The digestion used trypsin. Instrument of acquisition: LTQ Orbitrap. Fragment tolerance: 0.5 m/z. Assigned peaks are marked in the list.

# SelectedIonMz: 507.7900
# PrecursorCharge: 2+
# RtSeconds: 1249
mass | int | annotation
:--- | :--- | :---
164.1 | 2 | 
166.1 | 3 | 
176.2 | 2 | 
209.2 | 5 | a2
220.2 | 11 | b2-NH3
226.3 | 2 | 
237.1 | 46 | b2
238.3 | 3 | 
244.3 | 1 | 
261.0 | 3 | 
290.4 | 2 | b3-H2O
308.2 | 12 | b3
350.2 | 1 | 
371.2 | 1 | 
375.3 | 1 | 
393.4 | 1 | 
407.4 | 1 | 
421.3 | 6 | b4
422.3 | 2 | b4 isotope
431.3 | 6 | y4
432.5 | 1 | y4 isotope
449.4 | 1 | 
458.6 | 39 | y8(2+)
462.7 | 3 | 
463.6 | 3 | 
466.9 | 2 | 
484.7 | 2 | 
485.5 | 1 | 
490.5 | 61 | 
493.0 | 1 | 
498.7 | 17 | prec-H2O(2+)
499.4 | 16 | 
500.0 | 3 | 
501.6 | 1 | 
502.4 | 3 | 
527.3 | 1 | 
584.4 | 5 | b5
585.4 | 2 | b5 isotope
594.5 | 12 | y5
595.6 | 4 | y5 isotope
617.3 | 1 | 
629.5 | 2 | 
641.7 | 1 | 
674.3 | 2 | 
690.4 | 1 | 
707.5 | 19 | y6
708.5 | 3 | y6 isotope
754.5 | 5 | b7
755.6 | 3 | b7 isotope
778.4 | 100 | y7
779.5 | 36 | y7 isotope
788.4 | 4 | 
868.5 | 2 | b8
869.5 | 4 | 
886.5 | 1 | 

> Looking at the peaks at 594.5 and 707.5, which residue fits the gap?
Gap 113.0: leucine or isoleucine (L/I), residue mass 113.1.

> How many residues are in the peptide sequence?
Length: 9 residues.

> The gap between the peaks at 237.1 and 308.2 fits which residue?
Spacing 71.1 -> alanine (A), residue mass 71.0.

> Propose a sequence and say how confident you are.
  VHALYGLNK: near certain, 99%

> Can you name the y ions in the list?
y4, y5, y6, y7 and y8.

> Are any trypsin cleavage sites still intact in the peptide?
No missed cleavages.